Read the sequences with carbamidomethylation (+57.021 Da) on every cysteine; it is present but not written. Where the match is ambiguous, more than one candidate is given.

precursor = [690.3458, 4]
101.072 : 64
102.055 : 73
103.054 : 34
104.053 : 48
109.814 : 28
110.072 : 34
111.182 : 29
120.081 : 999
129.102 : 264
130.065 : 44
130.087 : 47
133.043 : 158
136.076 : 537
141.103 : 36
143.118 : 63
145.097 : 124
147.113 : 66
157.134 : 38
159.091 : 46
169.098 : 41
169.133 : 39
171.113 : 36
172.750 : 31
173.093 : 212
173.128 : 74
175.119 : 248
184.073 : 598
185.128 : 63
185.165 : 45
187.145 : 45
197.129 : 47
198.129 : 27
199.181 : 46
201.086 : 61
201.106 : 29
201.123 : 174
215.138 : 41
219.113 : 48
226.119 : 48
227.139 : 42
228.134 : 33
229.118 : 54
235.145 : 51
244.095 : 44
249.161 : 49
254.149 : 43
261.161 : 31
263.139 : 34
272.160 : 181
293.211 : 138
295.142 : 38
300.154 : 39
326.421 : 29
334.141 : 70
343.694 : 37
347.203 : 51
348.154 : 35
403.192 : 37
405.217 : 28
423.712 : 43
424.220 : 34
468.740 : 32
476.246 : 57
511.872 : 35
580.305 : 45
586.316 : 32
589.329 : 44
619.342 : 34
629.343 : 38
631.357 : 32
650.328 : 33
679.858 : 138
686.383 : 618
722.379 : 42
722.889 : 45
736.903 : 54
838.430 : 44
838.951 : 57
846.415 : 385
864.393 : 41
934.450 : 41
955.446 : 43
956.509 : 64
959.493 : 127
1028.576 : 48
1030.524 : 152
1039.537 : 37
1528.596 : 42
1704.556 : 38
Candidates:
1. TAVYLASSAAAEFFADIALCPLEATR (fairly high, 90%)
Formula: C124H192N30O39S
Precursor mass error: -5.2 ppm
Matched intensity: 60%
Bonds covered: 11 of 25
Source protein: Mitochondrial phosphate carrier protein (NCU05390, Q1K8S4)
Measured neutral mass: 2757.354 Da
Order not shown by the fragments: T1-A2, Y4-A6, S7-I17, A24-T25
Identified fragments: 102.055 is imm E, 120.081 is imm F, 133.043 is imm C(cam), 136.076 is imm Y, 143.118 is internal-AV-CO, 145.097 is a2, 157.134 is internal-LA-CO, 171.113 is internal-AV, 173.093 is b2, 175.119 is y1, 185.128 is internal-LA, 201.086 is internal-AE, 201.123 is internal-DI-CO, 219.113 is internal-FA, 229.118 is internal-DI, 235.145 is internal-VY-CO, 254.149 is b3-H2O, 263.139 is internal-VY, 272.160 is b3, 295.142 is internal-FF, 300.154 is internal-ADI, 334.141 is internal-FAD, 343.694 is y6²⁺, 347.203 is y3, 348.154 is internal-AEF, 423.712 is y7²⁺, 476.246 is y4, 589.329 is y5, 619.342 is b6, 686.383 is y6, 846.415 is y7, 959.493 is y8, 1030.524 is y9

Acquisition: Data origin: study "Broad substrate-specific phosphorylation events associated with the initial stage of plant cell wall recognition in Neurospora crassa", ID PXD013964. Sample source (organism): Neurospora crassa. Conditions of this sample: strain: FGSC 2489; genotype: wild type; medium: Vogel's salts, pre-grown on 2% sucrose; treatment: glucomannodextrins; dose: 2 mM; time: 2 minute. For digestion, trypsin was used. Acquired on Q Exactive.